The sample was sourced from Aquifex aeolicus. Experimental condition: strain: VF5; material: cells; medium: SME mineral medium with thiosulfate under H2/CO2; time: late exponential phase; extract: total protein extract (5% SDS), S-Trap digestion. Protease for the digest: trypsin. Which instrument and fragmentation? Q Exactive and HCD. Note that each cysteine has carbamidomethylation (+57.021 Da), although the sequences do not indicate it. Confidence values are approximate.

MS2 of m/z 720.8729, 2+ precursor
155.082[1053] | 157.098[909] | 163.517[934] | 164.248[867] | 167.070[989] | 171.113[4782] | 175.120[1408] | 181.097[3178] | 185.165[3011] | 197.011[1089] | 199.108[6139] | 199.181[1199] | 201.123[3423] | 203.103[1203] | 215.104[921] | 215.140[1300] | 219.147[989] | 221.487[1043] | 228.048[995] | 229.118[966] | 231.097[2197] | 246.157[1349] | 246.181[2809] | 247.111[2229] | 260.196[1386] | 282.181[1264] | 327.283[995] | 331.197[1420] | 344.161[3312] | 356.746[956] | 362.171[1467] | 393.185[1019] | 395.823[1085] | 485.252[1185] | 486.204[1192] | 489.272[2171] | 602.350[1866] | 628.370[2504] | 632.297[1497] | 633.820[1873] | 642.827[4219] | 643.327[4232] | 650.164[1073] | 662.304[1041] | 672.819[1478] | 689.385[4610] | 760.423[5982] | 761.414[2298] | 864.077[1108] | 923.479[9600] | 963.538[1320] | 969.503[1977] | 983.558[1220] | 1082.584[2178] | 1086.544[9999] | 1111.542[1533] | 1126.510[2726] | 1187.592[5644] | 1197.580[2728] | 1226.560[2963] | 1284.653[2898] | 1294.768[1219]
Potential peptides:
* GVPTYYASINEVK, probability 0.99
Chemical formula: C66H101N15O21
Calculated mass: 1439.7296 Da
Error: +1.1 ppm
Explained intensity: 43%
Bond coverage: 9 of 12
Precursor neutral mass: 1439.731 Da
Order taken from the database: G1-V2, N10-E11, V12-K13
Fragment matches:
* 157.098 = b2
* 246.181 = y2
* 344.161 = internal PTY-H2O
* 362.171 = internal PTY
* 489.272 = y4
* 602.350 = y5
* 633.820 = y11-H2O++
* 642.827 = y11++
* 643.327 = y11++ M+1
* 689.385 = y6
* 760.423 = y7
* 923.479 = y8
* 1086.544 = y9
* 1187.592 = y10
* 1284.653 = y11